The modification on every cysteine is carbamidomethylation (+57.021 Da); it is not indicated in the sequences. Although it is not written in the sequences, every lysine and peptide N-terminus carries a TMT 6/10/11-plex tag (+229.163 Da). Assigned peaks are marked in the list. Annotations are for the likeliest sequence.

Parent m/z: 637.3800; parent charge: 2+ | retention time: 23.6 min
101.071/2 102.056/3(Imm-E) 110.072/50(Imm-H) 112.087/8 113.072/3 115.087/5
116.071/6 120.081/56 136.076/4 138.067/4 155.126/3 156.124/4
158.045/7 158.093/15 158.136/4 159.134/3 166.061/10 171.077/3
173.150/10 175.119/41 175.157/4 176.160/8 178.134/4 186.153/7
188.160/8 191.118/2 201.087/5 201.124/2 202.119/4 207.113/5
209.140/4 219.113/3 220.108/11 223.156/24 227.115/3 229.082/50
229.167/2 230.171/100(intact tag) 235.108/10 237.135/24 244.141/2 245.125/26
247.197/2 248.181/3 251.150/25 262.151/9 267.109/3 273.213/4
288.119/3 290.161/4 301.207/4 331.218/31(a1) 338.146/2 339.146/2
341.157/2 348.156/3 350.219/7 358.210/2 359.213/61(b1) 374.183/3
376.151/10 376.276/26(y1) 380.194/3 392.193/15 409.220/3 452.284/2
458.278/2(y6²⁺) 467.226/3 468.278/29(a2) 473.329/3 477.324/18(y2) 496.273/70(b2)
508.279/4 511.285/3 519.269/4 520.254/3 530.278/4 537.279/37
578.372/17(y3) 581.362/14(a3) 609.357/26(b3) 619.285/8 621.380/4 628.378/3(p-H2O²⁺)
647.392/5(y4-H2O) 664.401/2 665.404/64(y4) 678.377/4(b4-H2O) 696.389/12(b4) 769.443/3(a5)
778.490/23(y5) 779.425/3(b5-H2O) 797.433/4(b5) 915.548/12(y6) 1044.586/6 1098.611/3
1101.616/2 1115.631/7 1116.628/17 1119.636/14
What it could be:
1. EHISTTK (high)
Modifications: only the fixed ones
Calculated monoisotopic mass: 1272.7443 Da
Precursor mass error: +0.9 ppm
Matched intensity: 48%
Bond coverage: 6 of 6
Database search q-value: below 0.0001

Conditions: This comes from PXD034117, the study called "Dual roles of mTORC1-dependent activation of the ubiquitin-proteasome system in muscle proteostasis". Sample species: Mus musculus. Experimental condition: material: skeletal muscle. Protease used: trypsin. MS used: Q Exactive HF.